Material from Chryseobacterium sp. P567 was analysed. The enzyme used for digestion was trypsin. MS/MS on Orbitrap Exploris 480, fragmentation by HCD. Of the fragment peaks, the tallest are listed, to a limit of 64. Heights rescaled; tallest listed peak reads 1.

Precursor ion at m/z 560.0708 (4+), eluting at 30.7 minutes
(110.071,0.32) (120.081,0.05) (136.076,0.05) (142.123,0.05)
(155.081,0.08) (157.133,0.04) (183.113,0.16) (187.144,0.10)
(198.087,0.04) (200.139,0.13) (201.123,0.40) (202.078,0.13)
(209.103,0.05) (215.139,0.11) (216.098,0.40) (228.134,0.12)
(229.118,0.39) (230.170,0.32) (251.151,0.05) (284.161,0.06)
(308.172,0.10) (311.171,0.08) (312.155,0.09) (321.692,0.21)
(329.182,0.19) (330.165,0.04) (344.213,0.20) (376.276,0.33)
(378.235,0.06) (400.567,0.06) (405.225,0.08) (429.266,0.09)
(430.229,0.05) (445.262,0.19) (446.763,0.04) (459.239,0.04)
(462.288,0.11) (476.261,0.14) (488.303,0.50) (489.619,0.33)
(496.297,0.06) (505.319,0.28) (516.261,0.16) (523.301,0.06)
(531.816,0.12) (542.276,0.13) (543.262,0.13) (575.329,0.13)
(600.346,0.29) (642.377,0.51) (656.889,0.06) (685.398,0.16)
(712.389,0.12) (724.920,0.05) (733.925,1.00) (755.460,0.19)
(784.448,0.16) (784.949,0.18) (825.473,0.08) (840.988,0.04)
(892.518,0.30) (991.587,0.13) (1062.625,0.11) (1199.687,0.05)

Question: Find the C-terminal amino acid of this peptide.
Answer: The residue is lysine (K).

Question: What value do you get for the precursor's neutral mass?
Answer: The expression (m/z − 1.00728) × 4 evaluates to 2236.254 Da.

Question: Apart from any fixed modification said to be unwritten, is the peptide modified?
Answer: Yes. What should be reported: a TMT 6/10/11-plex tag on K18.

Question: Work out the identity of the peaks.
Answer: immonium H = 110.071, int. PG = 155.081, int. IT-CO = 187.144, int. TN-H2O = 198.087, int. NL-CO = 200.139, a2+ = 201.123, int. HA = 209.103, int. IT = 215.139, int. TN = 216.098, int. NL = 228.134, b2+ = 229.118, cleaved tag = 230.170, int. IH = 251.151, int. GIH = 308.172, int. ITN-H2O = 311.171, int. DIT-H2O = 312.155, y3++ = 321.692, int. ITN = 329.182, int. DIT = 330.165, y1+ = 376.276, y4++ = 378.235, y8+++ = 400.567, int. PGIH = 405.225, int. TNLT = 430.229, y5++ = 446.763, int. PGIHA = 476.261, y11+++ = 489.619, y6++ = 496.297, y2+ = 505.319, y12+++ = 523.301, y7++ = 531.816, int. PGIHAV = 575.329, y8++ = 600.346, y3+ = 642.377, y9++ = 656.889, y10++ = 685.398, y11-H2O++ = 724.920, y11++ = 733.925, y4+ = 755.460, y12++ = 784.448, y12++ isotope = 784.949, y13++ = 840.988, y5+ = 892.518, y6+ = 991.587, y7+ = 1062.625, y8+ = 1199.687

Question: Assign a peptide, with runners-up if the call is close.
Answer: LDITNLTPGIHAVHIHEK(+229.16)
Chance of being right: 0.98
Alternatives: none in contention

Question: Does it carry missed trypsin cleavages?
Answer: No, none.

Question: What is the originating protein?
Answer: Superoxide dismutase family protein (EU348_19070, A0A411DS59, Chryseobacterium indologenes), residues 52 to 69.